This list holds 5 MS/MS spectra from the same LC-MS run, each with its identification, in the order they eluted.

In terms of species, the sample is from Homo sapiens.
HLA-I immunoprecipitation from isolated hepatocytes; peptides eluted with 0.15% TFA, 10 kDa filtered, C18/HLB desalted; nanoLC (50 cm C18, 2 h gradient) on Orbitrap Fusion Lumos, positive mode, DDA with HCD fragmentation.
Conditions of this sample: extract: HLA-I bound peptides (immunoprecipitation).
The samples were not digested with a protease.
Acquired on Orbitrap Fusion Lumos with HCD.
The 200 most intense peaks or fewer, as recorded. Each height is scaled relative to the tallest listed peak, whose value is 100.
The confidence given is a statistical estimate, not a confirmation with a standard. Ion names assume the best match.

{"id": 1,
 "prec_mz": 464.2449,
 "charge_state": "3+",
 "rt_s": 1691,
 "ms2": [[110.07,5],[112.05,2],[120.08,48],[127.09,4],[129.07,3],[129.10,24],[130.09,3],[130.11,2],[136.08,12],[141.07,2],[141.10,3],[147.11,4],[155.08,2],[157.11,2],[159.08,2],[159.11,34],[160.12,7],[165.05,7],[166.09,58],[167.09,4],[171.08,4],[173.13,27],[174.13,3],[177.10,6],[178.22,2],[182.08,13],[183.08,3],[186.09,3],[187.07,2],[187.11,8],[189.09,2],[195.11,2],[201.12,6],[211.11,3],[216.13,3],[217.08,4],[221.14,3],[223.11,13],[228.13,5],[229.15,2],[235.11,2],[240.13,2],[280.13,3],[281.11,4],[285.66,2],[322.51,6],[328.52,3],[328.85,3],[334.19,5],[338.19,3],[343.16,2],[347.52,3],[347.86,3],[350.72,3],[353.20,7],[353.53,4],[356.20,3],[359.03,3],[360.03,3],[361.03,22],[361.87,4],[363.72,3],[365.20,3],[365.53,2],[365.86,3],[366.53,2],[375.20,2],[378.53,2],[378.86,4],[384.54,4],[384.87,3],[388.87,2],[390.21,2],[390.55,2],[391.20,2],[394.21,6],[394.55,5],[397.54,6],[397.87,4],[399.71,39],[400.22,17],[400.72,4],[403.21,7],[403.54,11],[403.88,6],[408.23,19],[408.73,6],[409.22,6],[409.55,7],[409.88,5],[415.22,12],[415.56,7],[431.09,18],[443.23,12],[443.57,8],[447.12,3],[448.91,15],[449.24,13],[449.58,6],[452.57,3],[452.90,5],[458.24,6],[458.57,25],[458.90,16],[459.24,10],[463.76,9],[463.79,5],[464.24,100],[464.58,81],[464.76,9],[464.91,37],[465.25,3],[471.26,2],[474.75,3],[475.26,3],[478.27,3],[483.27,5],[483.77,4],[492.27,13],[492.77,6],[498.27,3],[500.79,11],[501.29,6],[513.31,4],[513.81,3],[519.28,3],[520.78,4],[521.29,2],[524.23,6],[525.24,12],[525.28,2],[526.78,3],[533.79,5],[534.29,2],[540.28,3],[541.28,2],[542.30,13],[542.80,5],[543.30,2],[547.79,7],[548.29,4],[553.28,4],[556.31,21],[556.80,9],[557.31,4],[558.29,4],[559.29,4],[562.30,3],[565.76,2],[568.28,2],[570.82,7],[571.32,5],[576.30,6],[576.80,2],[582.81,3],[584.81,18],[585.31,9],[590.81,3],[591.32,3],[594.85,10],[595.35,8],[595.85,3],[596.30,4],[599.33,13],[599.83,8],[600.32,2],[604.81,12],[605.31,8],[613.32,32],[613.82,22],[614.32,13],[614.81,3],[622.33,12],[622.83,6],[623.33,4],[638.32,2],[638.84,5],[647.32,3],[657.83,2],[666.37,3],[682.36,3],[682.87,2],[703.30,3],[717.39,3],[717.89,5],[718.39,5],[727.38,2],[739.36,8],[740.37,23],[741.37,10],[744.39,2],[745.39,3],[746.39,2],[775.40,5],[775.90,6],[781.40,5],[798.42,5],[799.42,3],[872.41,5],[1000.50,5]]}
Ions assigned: [(166.09, "y1 +F"), (223.11, "y2 +G"), (280.13, "y3 +G"), (221.14, "b3(2+) +RQR"), (285.66, "b4(2+) +E"), (798.42, "b6 +LD"), (399.71, "b6(2+)"), (492.27, "b8(2+) +KG"), (556.31, "b9(2+) +Q"), (584.81, "b10(2+) +G"), (613.32, "b11(2+) +G"), (553.28, "b4-NH3"), (666.37, "b5-NH3"), (781.40, "b6-NH3"), (391.20, "b6-NH3(2+)"), (483.27, "b8-H2O(2+)"), (547.79, "b9-NH3(2+)"), (576.30, "b10-NH3(2+)"), (604.81, "b11-NH3(2+)"), (458.24, "prec-H2O(3+)"), (458.57, "prec-NH3(3+)"), (464.24, "prec(3+)"), (120.08, "immonium F"), (167.09, "y1+i"), (400.22, "b6(2+)+i"), (400.72, "b6(2+)+2i"), (458.90, "prec-NH3(3+)+i"), (459.24, "prec-NH3(3+)+2i"), (464.58, "prec(3+)+i"), (464.91, "prec(3+)+2i"), (465.25, "prec(3+)+3i"), (483.77, "b8-H2O(2+)+i"), (492.77, "b8(2+)+i"), (548.29, "b9-NH3(2+)+i"), (556.80, "b9(2+)+i"), (557.31, "b9(2+)+2i"), (585.31, "b10(2+)+i"), (605.31, "b11-NH3(2+)+i"), (613.82, "b11(2+)+i"), (614.32, "b11(2+)+2i")]
Assignment: RQRELDKGQGGF
Reliability: confident, 99%
Lower-ranked matches: none
Modified residues: none | Intensity explained: 44% | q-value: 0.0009

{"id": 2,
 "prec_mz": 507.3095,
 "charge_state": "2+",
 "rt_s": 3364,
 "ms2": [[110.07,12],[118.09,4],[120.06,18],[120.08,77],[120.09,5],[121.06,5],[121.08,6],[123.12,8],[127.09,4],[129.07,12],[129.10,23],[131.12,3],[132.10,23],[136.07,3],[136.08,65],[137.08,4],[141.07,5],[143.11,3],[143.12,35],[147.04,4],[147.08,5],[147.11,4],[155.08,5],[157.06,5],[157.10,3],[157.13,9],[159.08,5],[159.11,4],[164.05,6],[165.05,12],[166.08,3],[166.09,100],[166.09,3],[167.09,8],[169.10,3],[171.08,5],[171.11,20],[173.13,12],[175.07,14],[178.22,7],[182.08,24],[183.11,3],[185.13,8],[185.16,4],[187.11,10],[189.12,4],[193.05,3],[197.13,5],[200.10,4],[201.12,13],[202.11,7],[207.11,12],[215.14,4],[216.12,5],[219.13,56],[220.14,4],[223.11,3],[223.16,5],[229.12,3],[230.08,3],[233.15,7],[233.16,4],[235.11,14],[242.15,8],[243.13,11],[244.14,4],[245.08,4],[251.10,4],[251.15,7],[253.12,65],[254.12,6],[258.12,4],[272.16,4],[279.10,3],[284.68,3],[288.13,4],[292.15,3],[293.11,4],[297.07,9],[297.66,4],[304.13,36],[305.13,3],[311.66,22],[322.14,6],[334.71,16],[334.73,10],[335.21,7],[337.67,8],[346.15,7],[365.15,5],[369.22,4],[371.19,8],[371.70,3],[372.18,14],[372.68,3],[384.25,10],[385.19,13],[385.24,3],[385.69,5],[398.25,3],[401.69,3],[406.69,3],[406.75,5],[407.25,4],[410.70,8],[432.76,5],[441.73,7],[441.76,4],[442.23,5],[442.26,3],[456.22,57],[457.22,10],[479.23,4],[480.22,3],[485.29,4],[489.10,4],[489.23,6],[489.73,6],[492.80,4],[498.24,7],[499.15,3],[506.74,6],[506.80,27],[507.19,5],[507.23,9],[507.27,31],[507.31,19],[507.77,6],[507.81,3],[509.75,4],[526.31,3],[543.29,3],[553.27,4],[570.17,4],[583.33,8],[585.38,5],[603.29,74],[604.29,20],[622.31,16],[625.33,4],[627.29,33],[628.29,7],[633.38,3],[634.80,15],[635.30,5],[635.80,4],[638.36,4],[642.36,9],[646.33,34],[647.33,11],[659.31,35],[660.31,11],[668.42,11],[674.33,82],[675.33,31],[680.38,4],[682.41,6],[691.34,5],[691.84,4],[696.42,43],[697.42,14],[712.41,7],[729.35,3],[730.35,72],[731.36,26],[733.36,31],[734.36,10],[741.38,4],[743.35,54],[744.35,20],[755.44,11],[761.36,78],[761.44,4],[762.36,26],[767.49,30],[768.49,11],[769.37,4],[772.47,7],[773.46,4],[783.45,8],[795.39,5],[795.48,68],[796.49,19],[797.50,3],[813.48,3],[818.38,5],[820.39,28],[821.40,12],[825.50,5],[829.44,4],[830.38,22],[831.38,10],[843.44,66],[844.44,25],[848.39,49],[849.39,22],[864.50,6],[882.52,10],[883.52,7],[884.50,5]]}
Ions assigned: [(132.10, "y1 +L"), (219.13, "y2 +S"), (772.47, "y7"), (242.15, "b2 +LQ"), (398.25, "b3 +R"), (526.31, "b4 +Q"), (583.33, "b5 +G"), (696.42, "b6 +L"), (795.48, "b7 +V"), (882.52, "b8 +S"), (441.76, "b8(2+)"), (201.12, "y2-H2O"), (755.44, "y7-NH3"), (864.50, "b8-H2O"), (432.76, "b8-H2O(2+)"), (668.42, "a6"), (767.49, "a7"), (507.31, "prec(2+)"), (220.14, "y2+i"), (442.26, "b8(2+)+i"), (507.81, "prec(2+)+i"), (697.42, "b6+i"), (768.49, "a7+i"), (796.49, "b7+i"), (797.50, "b7+2i"), (883.52, "b8+i")]
Assignment: LQRQGLVSL
Reliability: probable, 90%
Lower-ranked matches: none
Modified residues: none | Intensity explained: 15% | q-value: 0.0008

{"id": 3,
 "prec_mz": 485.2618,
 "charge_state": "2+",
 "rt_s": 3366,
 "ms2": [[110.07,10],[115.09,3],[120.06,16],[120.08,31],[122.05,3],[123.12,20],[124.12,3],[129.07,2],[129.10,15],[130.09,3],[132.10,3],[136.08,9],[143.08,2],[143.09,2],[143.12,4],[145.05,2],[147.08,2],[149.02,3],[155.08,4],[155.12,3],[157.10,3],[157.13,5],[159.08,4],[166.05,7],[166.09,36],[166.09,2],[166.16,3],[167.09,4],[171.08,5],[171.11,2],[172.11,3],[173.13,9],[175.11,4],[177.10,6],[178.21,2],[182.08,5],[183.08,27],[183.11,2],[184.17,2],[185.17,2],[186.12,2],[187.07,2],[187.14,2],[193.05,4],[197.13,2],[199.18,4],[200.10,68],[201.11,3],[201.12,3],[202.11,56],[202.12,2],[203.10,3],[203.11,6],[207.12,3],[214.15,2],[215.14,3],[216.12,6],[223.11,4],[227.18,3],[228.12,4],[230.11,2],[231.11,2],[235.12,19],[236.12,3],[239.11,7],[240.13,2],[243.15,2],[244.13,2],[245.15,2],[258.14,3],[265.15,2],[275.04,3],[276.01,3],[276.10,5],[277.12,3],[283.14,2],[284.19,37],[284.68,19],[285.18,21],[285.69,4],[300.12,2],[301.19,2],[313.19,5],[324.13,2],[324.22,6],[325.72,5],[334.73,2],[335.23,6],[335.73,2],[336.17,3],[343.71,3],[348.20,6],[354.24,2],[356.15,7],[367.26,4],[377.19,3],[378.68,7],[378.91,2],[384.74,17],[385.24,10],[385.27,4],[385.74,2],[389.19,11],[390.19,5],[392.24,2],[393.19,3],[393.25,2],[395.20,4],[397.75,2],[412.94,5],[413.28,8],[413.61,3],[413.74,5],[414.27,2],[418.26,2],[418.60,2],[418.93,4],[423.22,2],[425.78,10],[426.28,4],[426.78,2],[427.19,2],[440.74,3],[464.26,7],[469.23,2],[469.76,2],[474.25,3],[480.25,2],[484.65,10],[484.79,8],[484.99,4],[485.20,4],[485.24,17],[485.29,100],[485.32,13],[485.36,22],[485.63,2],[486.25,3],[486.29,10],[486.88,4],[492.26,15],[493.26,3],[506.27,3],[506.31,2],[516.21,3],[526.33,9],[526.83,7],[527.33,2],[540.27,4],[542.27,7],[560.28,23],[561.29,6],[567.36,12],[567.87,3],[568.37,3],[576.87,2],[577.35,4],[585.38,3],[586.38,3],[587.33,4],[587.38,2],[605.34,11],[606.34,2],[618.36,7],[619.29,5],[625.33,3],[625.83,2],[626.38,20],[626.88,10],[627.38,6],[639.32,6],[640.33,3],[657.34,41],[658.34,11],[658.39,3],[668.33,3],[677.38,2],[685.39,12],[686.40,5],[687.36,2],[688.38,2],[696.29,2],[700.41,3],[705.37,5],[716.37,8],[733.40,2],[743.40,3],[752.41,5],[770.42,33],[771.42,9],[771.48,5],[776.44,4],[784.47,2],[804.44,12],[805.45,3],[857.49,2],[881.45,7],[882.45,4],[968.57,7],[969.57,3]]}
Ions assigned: [(166.09, "y1 +F"), (265.15, "y2 +V"), (423.22, "y4 +TG"), (560.28, "y5 +H"), (657.34, "y6 +P"), (770.42, "y7 +L"), (200.10, "b2 +AQ"), (313.19, "b3 +L"), (705.37, "b7"), (804.44, "b8 +V"), (542.27, "y5-H2O"), (639.32, "y6-H2O"), (752.41, "y7-H2O"), (881.45, "y8-NH3"), (440.74, "y8-H2O(2+)"), (183.08, "b2-NH3"), (687.36, "b7-H2O"), (172.11, "a2"), (776.44, "a8"), (240.13, "internal TGV-H2O"), (258.14, "internal TGV"), (336.17, "internal PHT"), (348.20, "internal LPH"), (393.19, "internal PHTG"), (395.20, "internal HTGV"), (492.26, "internal PHTGV"), (110.07, "immonium H"), (120.08, "immonium F"), (167.09, "y1+i"), (201.11, "b2+i"), (493.26, "internal PHTGV+i"), (561.29, "y5+i"), (640.33, "y6-H2O+i"), (658.34, "y6+i"), (771.42, "y7+i"), (805.45, "b8+i"), (882.45, "y8-NH3+i")]
Assignment: AQLPHTGVF
Reliability: probable, 95%
Lower-ranked matches: none
Modified residues: none | Intensity explained: 30% | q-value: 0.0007

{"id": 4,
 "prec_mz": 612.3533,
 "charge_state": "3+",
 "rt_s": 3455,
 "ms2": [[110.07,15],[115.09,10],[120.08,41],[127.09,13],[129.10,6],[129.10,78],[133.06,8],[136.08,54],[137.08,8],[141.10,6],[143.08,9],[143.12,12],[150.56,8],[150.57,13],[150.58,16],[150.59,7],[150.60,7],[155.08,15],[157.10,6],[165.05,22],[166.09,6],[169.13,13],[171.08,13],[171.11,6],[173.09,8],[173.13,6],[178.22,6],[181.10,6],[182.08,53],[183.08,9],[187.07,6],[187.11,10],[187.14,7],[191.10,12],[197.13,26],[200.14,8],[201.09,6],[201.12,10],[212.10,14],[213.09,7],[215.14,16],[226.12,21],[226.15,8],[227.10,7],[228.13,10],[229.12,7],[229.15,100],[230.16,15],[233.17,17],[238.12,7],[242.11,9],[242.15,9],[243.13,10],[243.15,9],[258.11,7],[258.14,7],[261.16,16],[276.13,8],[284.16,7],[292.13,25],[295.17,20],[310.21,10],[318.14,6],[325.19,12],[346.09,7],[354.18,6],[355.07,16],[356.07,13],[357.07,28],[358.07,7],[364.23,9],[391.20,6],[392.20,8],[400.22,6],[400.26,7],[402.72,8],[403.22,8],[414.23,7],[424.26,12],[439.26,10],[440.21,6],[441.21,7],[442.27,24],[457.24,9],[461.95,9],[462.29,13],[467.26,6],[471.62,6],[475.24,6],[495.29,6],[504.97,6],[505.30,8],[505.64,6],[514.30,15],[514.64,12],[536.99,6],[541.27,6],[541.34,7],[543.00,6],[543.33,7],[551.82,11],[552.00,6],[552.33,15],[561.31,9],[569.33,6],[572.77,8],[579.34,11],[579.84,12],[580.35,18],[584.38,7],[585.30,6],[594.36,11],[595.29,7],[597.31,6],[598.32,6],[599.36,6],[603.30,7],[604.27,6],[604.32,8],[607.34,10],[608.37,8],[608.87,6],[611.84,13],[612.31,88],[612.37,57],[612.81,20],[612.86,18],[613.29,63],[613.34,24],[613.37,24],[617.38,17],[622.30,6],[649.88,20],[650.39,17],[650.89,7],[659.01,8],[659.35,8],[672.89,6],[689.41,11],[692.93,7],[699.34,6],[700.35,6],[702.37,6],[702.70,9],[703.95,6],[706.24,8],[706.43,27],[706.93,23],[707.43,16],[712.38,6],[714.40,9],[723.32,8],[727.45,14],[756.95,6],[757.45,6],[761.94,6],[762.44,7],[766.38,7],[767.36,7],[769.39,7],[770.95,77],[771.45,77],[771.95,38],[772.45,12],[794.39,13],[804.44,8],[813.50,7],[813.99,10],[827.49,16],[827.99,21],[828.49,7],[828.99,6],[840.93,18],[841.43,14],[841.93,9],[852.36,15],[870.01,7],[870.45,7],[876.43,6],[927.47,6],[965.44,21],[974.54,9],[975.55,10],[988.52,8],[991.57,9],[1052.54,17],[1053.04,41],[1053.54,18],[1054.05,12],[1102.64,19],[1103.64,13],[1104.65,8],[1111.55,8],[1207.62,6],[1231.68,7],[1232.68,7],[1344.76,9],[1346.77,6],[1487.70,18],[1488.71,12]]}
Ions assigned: [(182.08, "y1 +Y"), (295.17, "y2 +L"), (561.31, "b4"), (689.41, "b5 +K"), (804.44, "b6 +D"), (402.72, "b6(2+)"), (974.54, "b8 +VA"), (1102.64, "b9 +K"), (551.82, "b9(2+)"), (649.88, "b11(2+) +PV"), (706.43, "b12(2+) +I"), (770.95, "b13(2+) +E"), (827.49, "b14(2+) +L"), (127.09, "b2-NH3(2+)"), (761.94, "b13-H2O(2+)"), (310.21, "internal PVI"), (439.26, "internal PVIE"), (136.08, "immonium Y"), (137.08, "immonium Y+i"), (183.08, "y1+i"), (403.22, "b6(2+)+i"), (552.33, "b9(2+)+i"), (650.39, "b11(2+)+i"), (650.89, "b11(2+)+2i"), (706.93, "b12(2+)+i"), (707.43, "b12(2+)+2i"), (762.44, "b13-H2O(2+)+i"), (771.45, "b13(2+)+i"), (771.95, "b13(2+)+2i"), (772.45, "b13(2+)+3i"), (827.99, "b14(2+)+i"), (828.49, "b14(2+)+2i"), (828.99, "b14(2+)+3i"), (975.55, "b8+i"), (1103.64, "b9+i"), (1104.65, "b9+2i")]
Assignment: LRQYKDVAKPVIELY
Reliability: confident, 99%
Lower-ranked matches: none
Modified residues: none | Intensity explained: 25% | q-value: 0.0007

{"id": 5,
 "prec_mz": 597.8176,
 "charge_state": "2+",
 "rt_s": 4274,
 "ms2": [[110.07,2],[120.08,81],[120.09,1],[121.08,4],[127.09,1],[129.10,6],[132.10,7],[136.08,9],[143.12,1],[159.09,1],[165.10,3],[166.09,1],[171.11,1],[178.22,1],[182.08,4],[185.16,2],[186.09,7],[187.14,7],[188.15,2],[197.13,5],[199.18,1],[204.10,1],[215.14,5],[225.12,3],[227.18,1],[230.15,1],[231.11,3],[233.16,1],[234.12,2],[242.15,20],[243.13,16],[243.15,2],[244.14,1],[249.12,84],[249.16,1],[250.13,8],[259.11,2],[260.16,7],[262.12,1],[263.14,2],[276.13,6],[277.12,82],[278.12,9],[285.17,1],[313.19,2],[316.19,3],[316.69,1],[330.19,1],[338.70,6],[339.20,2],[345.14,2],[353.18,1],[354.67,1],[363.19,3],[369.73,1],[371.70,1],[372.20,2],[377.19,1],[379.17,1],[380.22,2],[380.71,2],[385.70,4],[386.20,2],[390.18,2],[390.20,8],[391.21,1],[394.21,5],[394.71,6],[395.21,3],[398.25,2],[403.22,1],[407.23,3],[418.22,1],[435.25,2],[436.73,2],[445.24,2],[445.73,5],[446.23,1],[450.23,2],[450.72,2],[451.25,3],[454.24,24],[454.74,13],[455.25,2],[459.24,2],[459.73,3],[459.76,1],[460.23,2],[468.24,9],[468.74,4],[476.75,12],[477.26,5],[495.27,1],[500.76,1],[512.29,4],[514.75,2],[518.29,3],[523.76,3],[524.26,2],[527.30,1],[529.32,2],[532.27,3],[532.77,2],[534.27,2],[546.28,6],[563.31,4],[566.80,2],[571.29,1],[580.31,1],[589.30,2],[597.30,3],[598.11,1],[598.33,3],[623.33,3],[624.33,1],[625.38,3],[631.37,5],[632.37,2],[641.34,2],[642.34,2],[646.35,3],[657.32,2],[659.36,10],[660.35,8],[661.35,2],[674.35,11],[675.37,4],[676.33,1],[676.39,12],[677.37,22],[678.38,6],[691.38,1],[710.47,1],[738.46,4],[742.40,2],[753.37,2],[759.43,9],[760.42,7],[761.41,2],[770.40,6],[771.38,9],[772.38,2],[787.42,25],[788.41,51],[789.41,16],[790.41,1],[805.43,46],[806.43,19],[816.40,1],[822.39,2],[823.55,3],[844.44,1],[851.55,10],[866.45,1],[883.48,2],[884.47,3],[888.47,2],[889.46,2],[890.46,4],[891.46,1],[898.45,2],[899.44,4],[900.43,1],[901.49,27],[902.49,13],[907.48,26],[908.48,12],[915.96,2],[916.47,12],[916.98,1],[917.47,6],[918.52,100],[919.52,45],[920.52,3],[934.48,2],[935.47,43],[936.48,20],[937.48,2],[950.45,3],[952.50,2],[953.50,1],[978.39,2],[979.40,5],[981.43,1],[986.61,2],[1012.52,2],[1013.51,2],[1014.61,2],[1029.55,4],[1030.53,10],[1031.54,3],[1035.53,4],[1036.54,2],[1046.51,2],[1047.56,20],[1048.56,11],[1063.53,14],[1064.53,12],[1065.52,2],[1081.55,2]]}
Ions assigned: [(132.10, "y1 +L"), (260.16, "y2 +Q"), (407.23, "y3 +F"), (677.37, "y5 +RN"), (805.43, "y6 +Q"), (403.22, "y6(2+)"), (918.52, "y7 +L"), (459.76, "y7(2+)"), (1047.56, "y8 +E"), (277.12, "b2 +FE"), (390.20, "b3 +L"), (788.41, "b6 +QRN"), (394.71, "b6(2+)"), (935.47, "b7 +F"), (468.24, "b7(2+)"), (1063.53, "b8 +Q"), (532.27, "b8(2+)"), (242.15, "y2-H2O"), (243.13, "y2-NH3"), (660.35, "y5-NH3"), (901.49, "y7-NH3"), (451.25, "y7-NH3(2+)"), (1029.55, "y8-H2O"), (1030.53, "y8-NH3"), (259.11, "b2-H2O"), (372.20, "b3-H2O"), (770.40, "b6-H2O"), (771.38, "b6-NH3"), (385.70, "b6-H2O(2+)"), (386.20, "b6-NH3(2+)"), (459.24, "b7-H2O(2+)"), (459.73, "b7-NH3(2+)"), (1046.51, "b8-NH3"), (523.76, "b8-NH3(2+)"), (249.12, "a2"), (907.48, "a7"), (1035.53, "a8"), (589.30, "prec-NH3(2+)"), (234.12, "internal NF-CO"), (262.12, "internal NF"), (276.13, "internal FQ"), (285.17, "internal QR"), (390.18, "internal NFQ"), (398.25, "internal LQR"), (418.22, "internal RNF"), (512.29, "internal LQRN"), (527.30, "internal ELQR"), (546.28, "internal QRNF"), (120.08, "immonium F"), (121.08, "immonium F+i"), (243.15, "y2-H2O+i"), (244.14, "y2-NH3+i"), (250.13, "a2+i"), (278.12, "b2+i"), (391.21, "b3+i"), (395.21, "b6(2+)+i"), (468.74, "b7(2+)+i"), (524.26, "b8-NH3(2+)+i"), (532.77, "b8(2+)+i"), (661.35, "y5-NH3+i"), (678.38, "y5+i"), (772.38, "b6-NH3+i"), (789.41, "b6+i"), (790.41, "b6+2i"), (806.43, "y6+i"), (902.49, "y7-NH3+i"), (908.48, "a7+i"), (919.52, "y7+i"), (920.52, "y7+2i"), (936.48, "b7+i"), (937.48, "b7+2i"), (1031.54, "y8-NH3+i"), (1036.54, "a8+i"), (1048.56, "y8+i"), (1064.53, "b8+i")]
Assignment: FELQRNFQL
Reliability: confident, 99%
Lower-ranked matches: none
Modified residues: none | Intensity explained: 71% | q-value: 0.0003